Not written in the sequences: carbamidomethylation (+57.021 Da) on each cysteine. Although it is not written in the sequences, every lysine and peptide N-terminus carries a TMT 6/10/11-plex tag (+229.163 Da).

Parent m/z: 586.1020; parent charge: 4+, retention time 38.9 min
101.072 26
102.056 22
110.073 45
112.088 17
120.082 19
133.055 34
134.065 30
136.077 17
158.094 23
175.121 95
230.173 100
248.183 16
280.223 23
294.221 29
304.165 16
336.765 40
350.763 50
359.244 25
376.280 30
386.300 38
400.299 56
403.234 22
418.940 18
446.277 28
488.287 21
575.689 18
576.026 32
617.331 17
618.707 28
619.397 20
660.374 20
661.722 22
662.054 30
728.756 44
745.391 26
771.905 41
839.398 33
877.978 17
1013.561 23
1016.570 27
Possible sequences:
1. KLVPSRDQTLQEELAR, probability 99%
Modifications: only the fixed ones
Calculated monoisotopic mass: 2340.3531 Da
Precursor mass error: +11.0 ppm
Backbone bonds with an ion: 9 of 15
From protein: Alpha-actinin-3 (Actn3, O88990)
Residues: 622-637
Observed mass: 2340.379 Da
Order not shown by the fragments: P4-D7, Q8-L10, L14-A15
Labelled peaks: {"Q immonium": 101.072, "E immonium": 102.056, "R-NH3 immonium": 112.088, "y1-NH3": 158.094, "y1": 175.121, "intact tag": 230.173, "b1²⁺": 294.221, "b2²⁺": 350.763, "y3": 359.244, "b3²⁺": 400.299, "b7³⁺": 418.940, "y4": 488.287, "b11³⁺": 575.689, "b11³⁺ iso1": 576.026, "y5": 617.331, "b12³⁺": 618.707, "b7-NH3²⁺": 619.397, "b13³⁺": 661.722, "b13³⁺ iso1": 662.054, "y6": 745.391, "y13²⁺": 771.905, "y15²⁺": 877.978}

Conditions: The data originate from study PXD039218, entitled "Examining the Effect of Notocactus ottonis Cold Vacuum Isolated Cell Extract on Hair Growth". Conditions of this sample: organism: Mus musculus; material: skin; treatment: vehicle (propylene glycol, ethanol, water); time: 1 week; fraction: 4. The digesting enzyme was trypsin. The instrument was Q Exactive, and the fragmentation method was HCD.